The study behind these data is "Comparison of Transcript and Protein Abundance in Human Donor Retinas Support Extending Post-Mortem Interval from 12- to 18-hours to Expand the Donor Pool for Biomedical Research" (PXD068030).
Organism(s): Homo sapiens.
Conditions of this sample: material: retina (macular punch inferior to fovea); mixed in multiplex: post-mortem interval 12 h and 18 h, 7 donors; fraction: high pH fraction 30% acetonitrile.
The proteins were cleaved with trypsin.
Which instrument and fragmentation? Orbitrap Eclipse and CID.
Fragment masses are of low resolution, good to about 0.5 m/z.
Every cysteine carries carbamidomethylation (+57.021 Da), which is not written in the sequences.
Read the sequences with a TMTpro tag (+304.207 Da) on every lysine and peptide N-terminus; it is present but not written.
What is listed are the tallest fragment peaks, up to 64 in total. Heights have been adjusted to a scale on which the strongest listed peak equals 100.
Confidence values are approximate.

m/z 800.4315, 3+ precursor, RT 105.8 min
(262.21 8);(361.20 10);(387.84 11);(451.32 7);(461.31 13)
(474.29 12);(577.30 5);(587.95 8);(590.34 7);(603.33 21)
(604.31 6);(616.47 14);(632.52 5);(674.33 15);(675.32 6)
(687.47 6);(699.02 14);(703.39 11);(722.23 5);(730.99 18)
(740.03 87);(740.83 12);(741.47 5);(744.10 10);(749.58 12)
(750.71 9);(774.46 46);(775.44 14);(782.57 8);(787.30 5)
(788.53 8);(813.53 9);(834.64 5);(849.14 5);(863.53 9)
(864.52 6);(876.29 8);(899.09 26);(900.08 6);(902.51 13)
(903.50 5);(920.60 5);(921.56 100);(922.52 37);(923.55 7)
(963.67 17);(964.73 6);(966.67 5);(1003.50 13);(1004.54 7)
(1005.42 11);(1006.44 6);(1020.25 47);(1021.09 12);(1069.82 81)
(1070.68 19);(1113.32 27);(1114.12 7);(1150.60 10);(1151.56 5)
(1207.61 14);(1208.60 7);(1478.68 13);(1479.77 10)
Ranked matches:
1) ADVLAFPSSGFTDLAEIVSR [almost certain]
Mods: only the fixed ones; Formula: C102[13C]7H172N24[15N]2O34; Calculated monoisotopic mass: 2398.2705 Da; Precursor mass error: +0.9 ppm; Explained intensity: 78%; Protein: Patatin-like phospholipase domain-containing protein 6 (PNPLA6, Q8IY17); Organism: Homo sapiens; Precursor neutral mass: 2398.273 Da
Peak identities:
b6: 921.56
y14(2+): 740.03
b18(2+): 1069.82
b17(2+): 1020.25
b5: 774.46
b6 M+1: 922.52
b19(2+): 1113.32
b15(2+): 899.09
y5: 603.33
y14-H2O(2+): 730.99
b16(2+): 963.67
y6: 674.33
b11(2+): 699.02
b10-H2O(2+): 616.47
b5 M+1: 775.44
y11: 1207.61
b6(2+): 461.31
y8: 902.51
y14: 1478.68
y9: 1003.50
y4: 474.29
b12(2+): 749.58
b4: 703.39
b5(2+): 387.84
y10: 1150.60
y3: 361.20
y15(2+): 813.53
b14(2+): 863.53
y2: 262.21
b3: 590.34
y9 M+1: 1004.54
y11 M+1: 1208.60
y6 M+1: 675.32
y16(2+): 849.14
y10 M+1: 1151.56
y7: 787.30